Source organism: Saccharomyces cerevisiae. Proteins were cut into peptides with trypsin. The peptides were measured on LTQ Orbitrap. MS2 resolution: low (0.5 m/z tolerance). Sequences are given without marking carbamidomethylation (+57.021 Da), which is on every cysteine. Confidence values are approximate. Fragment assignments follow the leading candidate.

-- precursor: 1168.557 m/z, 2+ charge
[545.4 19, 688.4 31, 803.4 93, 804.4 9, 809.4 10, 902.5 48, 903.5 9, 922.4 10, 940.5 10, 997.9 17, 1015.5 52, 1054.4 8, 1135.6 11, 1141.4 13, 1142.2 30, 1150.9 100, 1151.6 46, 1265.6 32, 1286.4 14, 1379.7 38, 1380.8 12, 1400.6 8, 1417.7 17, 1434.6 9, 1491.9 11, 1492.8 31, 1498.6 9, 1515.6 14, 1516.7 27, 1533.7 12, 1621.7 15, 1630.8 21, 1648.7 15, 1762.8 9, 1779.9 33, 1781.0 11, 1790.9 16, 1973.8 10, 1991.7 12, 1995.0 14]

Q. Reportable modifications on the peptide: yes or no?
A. No, nothing to report.

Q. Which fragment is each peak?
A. 688.4: y(6), 803.4: y(7), 804.4: y(7) iso1, 902.5: y(8), 903.5: y(8) iso1, 940.5: b(9)-NH3, 997.9: y(18)++, 1015.5: y(9), 1265.6: y(11), 1379.7: y(12), 1380.8: y(12) iso1, 1417.7: b(13)-NH3, 1434.6: b(13), 1492.8: y(13), 1516.7: b(14)-NH3, 1533.7: b(14), 1621.7: y(14), 1630.8: b(15)-H2O, 1648.7: b(15), 1762.8: b(16), 1779.9: y(16), 1781.0: y(16) iso1, 1973.8: b(18)-H2O, 1995.0: y(18)

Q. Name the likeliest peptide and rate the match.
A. {"QNVSQGTELNSYLVDNNDTPK": "99%"}

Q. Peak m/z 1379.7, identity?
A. The peak at m/z 1379.7 is y(12): the last 12 residues (NSYLVDNNDTPK), charge 1+.

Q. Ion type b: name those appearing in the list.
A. b13, b14, b15 and b16.

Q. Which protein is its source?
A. Polyphosphatase (PPX1, P38698), residues 113 to 133.